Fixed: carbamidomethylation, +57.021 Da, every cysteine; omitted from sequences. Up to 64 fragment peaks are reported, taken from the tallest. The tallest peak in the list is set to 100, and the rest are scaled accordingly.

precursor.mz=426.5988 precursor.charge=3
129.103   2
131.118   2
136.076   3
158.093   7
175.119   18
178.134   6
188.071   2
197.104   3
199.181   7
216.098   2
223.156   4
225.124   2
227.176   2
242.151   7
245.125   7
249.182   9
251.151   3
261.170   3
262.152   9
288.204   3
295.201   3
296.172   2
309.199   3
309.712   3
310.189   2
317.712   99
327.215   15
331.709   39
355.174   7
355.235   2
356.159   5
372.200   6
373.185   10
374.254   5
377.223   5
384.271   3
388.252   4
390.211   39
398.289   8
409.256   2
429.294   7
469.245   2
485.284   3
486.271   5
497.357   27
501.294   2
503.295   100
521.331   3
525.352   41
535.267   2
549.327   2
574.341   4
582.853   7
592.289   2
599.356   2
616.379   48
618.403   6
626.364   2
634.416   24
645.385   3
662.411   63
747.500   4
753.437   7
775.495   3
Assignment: LGRVVHIIQSR, 0.99
Mods: none
Formula: C56H100N20O14
Precursor error: +1.4 ppm
Intensity explained: 72%
Bonds covered: 8 of 10
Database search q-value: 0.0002
Precursor neutral mass: 1276.775 Da
Order not fixed by the main ion series: G2-R3
Annotated peaks:
158.093 → y1-NH3+
175.119 → y1+
199.181 → II-CO internal
216.098 → QS internal
223.156 → HI-CO internal
227.176 → II internal
242.151 → IQ internal
245.125 → y2-NH3+
251.151 → HI internal
262.152 → y2+
310.189 → b3-NH3+
327.215 → b3+
331.709 → b6++
355.235 → IIQ internal
372.200 → y3-H2O+
373.185 → y3-NH3+
377.223 → y6++
388.252 → b7++
390.211 → y3+
409.256 → b4-NH3+
485.284 → y4-H2O+
486.271 → y4-NH3+
497.357 → a5+
503.295 → y4+
525.352 → b5+
574.341 → y10-NH3++
582.853 → y10++
599.356 → y5-NH3+
616.379 → y5+
634.416 → a6+
645.385 → b6-NH3+
662.411 → b6+
747.500 → a7+
753.437 → y6+
775.495 → b7+

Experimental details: The sample material stems from Homo sapiens. Conditions of this sample: strain: HEK293T; material: Myc-BRD4 immunoprecipitate gel band; genotype: overexpression of Myc-BRD4. Enzyme used for proteolysis: trypsin. Instrument: Orbitrap Fusion Lumos; fragmentation: HCD.